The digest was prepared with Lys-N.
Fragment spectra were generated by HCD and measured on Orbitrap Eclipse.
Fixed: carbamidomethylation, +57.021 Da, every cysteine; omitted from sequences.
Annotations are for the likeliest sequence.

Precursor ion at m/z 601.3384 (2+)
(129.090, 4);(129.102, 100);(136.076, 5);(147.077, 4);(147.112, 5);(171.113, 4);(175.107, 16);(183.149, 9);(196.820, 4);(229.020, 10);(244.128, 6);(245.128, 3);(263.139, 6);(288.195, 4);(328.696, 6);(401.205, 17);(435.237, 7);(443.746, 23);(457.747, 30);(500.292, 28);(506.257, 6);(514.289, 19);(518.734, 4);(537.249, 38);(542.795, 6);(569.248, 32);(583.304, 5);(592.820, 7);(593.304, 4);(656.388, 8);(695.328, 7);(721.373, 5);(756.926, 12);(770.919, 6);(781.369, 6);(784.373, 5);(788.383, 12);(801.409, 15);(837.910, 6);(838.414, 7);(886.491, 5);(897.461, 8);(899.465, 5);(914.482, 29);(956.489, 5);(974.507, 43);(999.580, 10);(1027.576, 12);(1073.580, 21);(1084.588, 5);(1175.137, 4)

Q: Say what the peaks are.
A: 175.107 (y2), 288.195 (y3), 974.507 (y9), 1073.580 (y10), 801.409 (b7), 401.205 (b7++), 914.482 (b8), 457.747 (b8++), 1027.576 (b9), 514.289 (b9++), 1084.588 (b10), 542.795 (b10++), 956.489 (y9-H2O), 784.373 (b7-NH3), 897.461 (b8-NH3), 886.491 (a8), 999.580 (a9), 592.820 (precursor-NH3++)

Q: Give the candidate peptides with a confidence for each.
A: KVCARGEIIGV
Match confidence: 0.99
Runners-up: -

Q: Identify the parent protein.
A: Inorganic pyrophosphatase (PPA1, Q15181), residues 128 to 138.